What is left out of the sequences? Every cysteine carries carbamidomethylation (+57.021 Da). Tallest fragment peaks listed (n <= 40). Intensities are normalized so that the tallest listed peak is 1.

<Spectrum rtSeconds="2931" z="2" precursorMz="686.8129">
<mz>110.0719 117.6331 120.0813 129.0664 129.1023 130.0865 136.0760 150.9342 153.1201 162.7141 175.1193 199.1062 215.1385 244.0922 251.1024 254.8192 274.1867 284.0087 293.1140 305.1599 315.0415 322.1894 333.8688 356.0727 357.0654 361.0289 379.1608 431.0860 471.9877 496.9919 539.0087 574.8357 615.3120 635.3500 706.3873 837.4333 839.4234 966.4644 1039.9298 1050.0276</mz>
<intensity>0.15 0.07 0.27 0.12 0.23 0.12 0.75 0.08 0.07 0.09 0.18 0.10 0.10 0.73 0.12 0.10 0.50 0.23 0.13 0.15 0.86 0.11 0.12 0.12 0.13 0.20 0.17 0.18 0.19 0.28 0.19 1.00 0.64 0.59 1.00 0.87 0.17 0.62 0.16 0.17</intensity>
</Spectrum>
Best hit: AGDYEMAAELFR
Confidence: 0.99
Runners-up: nothing close
Modified residues: none
Precursor error: -1.2 ppm
Matched intensity: 46%
Organism: Homo sapiens
Precursor neutral mass: 1371.611 Da
Order not fixed by the main ion series: A1-G2, A8-L10
Assigned peaks: y1 175.1193, y2 322.1894, y5 635.3500, y6 706.3873, y7 837.4333, y8 966.4644, b2 129.0664, b3 244.0922, y2-NH3 305.1599, int(YE) 293.1140, immonium F 120.0813, immonium Y 136.0760

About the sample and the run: The sample originates from Homo sapiens. Protein cleavage by trypsin. Fragmentation: HCD.